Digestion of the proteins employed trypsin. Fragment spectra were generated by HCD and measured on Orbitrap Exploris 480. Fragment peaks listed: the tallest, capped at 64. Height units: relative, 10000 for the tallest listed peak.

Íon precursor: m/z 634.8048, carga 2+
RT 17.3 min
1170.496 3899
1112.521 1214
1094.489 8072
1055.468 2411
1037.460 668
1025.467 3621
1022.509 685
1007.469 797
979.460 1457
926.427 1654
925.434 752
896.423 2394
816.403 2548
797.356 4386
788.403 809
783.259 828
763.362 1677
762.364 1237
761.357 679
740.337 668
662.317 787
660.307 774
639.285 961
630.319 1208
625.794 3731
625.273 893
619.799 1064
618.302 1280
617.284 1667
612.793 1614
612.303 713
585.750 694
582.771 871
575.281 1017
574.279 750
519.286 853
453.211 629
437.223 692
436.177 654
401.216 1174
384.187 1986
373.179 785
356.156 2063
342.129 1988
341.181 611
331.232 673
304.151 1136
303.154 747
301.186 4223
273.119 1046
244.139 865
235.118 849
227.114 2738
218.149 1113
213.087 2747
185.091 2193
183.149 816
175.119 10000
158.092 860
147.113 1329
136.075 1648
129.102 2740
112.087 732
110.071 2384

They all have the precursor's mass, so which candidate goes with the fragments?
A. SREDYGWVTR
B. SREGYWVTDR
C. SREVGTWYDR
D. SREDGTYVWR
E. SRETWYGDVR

Option: C; peptide: SREVGTWYDR.

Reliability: 0.99
Fragment annotation: 112.087 (Imm-R-NH3), 136.075 (Imm-Y), 158.092 (y1-NH3+), 175.119 (y1+), 227.114 (b2-NH3+), 244.139 (b2+), 273.119 (y2-NH3+), 356.156 (b3-NH3+), 373.179 (b3+), 436.177 (y3-NH3+), 453.211 (y3+), 582.771 (y9-NH3++), 612.303 (b6-H2O+), 625.794 (prec-H2O++), 630.319 (b6+), 639.285 (y4+), 740.337 (y5+), 788.403 (a7+), 797.356 (y6+), 816.403 (b7+), 896.423 (y7+), 979.460 (b8+), 1025.467 (y8+), 1094.489 (b9+)